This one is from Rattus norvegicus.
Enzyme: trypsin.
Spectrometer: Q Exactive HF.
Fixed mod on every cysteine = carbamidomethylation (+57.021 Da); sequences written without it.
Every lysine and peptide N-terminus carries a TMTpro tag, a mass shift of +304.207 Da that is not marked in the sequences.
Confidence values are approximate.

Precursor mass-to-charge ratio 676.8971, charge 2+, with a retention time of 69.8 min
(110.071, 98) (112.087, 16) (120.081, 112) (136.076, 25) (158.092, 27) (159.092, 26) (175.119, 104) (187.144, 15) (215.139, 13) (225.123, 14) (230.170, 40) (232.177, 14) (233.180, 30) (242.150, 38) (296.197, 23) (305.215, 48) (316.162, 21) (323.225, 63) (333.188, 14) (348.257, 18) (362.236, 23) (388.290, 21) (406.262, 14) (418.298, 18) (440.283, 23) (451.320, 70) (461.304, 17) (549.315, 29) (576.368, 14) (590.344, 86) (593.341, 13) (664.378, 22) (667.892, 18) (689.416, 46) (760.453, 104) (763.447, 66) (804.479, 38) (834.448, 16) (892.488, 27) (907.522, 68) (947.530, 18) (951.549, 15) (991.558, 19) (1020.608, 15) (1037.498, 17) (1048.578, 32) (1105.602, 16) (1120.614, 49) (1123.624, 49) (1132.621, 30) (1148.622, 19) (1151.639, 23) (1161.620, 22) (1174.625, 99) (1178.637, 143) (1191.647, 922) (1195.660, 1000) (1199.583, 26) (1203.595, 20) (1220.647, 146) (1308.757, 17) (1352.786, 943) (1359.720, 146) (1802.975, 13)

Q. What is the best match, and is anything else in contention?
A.
* GVEVAFLGTR (almost certain)

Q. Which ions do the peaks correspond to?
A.
175.119: y1 +R
333.188: y3 +GT
593.341: y5 +FL
664.378: y6 +A
763.447: y7 +V
892.488: y8 +E
991.558: y9 +V
362.236: b1 +G
461.304: b2 +V
590.344: b3 +E
689.416: b4 +V
760.453: b5 +A
907.522: b6 +F
1020.608: b7 +L
158.092: y1-17
316.162: y3-17
667.892: precursor-18^2+
1352.786: precursor
112.087: immonium R-17
120.081: immonium F
305.215: whole tag

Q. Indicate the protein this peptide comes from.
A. Voltage-dependent calcium channel subunit alpha-2/delta-3 (Cacna2d3, Q8CFG5), residues 716 to 725; the same sequence is also encoded elsewhere (other genes: 1).

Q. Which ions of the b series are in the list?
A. b1, b2, b3, b4, b5, b6 and b7.

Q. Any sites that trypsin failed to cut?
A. It has none.